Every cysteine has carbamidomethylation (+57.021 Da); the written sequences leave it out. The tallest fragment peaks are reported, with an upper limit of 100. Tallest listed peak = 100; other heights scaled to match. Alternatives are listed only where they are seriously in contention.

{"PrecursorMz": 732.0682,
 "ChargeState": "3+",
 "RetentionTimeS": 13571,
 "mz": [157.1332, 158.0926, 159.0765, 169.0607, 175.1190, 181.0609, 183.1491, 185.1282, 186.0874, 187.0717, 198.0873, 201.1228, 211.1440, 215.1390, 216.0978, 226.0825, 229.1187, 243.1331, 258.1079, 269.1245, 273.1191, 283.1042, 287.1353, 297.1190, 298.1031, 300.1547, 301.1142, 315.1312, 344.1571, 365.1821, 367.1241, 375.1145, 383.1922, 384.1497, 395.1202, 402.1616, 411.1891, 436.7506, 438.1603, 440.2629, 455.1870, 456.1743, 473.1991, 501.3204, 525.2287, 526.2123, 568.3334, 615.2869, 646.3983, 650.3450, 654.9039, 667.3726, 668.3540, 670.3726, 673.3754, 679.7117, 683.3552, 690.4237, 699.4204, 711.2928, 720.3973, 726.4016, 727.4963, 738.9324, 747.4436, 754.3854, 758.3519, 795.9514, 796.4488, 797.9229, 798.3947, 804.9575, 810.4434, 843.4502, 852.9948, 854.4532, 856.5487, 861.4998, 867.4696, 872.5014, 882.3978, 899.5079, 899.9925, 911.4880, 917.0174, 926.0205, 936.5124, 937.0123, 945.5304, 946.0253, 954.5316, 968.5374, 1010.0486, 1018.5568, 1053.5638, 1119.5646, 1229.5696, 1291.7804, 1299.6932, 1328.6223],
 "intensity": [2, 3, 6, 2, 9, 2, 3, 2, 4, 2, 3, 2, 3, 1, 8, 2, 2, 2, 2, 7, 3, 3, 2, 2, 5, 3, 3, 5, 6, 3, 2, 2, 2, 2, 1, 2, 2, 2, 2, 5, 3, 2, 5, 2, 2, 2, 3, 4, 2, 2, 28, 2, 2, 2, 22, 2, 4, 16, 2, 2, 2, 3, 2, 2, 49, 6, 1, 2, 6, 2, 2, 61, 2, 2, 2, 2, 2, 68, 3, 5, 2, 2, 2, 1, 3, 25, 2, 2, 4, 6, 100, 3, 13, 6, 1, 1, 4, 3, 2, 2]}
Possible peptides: {"ASQGELDNAPLIEEILGLRR": "confident"}
Modified residues: none
Monoisotopic mass: 2193.1753 Da
Precursor mass error: +3.4 ppm
Intensity explained: 76%
Bond coverage: 11 of 19
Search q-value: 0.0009
Measured neutral mass: 2193.183 Da
Residues the ladder does not order: A1-S2, P10-E14, G17-R19
Peak identities: y1-NH3 at 158.0926, b2 at 159.0765, GE-H2O internal at 169.0607, y1 at 175.1190, PL-CO internal at 183.1491, QG internal at 186.0874, GE internal at 187.0717, SQ-H2O internal at 198.0873, LD-CO internal at 201.1228, PL internal at 211.1440, EL-CO internal at 215.1390, SQ internal at 216.0978, LD internal at 229.1187, EL internal at 243.1331, b3-H2O at 269.1245, SQG internal at 273.1191, b3 at 287.1353, QGE-H2O internal at 297.1190, GEL internal at 300.1547, DNA internal at 301.1142, QGE internal at 315.1312, b4 at 344.1571, SQGE internal at 402.1616, b5-H2O at 455.1870, b5-NH3 at 456.1743, b5 at 473.1991, y4 at 501.3204, y11^2+ at 654.9039, y12^2+ at 690.4237, y6 at 727.4963, y13-NH3^2+ at 738.9324, y13^2+ at 747.4436, y14-H2O^2+ at 795.9514, y14-NH3^2+ at 796.4488, y14^2+ at 804.9575, y15^2+ at 861.4998, y16-H2O^2+ at 917.0174, y16^2+ at 926.0205, y17-H2O^2+ at 945.5304, y17-NH3^2+ at 946.0253, y17^2+ at 954.5316, y18-NH3^2+ at 1010.0486, y18^2+ at 1018.5568, y19-NH3^2+ at 1053.5638, y11-NH3 at 1291.7804

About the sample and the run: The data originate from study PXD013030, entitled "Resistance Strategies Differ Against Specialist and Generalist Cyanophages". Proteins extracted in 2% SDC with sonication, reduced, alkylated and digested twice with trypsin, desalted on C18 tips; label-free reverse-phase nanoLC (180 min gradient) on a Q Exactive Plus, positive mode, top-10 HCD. Sample conditions: organism: Synechococcus; treatment: cyanophage infection. Protein cleavage by trypsin. Fragmented by HCD.